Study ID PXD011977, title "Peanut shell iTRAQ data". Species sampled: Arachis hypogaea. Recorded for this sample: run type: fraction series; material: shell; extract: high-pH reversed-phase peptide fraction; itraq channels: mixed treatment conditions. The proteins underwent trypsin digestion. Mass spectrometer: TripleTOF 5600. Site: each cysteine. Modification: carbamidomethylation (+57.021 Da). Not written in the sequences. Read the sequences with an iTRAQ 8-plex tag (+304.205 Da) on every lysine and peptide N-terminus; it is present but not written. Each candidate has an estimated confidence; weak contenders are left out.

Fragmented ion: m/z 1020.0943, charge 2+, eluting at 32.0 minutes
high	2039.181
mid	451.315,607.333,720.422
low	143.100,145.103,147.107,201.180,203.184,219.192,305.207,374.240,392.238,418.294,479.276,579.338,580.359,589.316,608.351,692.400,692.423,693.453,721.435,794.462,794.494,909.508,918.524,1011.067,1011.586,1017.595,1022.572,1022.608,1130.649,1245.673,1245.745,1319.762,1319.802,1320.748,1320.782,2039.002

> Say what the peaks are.
ion	m/z
y(1)+	451.315
y(2)+	580.359
y(3)+	693.453
y(4)+	794.494
y(5)+	909.508
y(6)+	1022.608
y(9)+	1319.762
b(1)+	392.238
b(2)+	479.276
b(3)+	607.333
b(4)+	720.422
b(6)+	918.524
b(7)+	1017.595
b(3)-H2O+	589.316
a(3)+	579.338
a(4)+	692.423
precursor-NH3++	1011.586
precursor+	2039.181

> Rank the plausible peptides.
SSQLPTVLDTLEK
Confidence: 99%
Could also be: -

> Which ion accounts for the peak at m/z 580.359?
Peak m/z 580.359 -> y(2)+: the last 2 residues (EK), charge 1+.

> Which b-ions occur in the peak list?
b1, b2, b3, b4, b6 and b7.

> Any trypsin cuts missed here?
No missed sites.

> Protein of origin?
Aldehyde dehydrogenase domain-containing protein (Ahy_B01g056972, A0A445B037), residues 450 to 462 (shared; other genes: 1).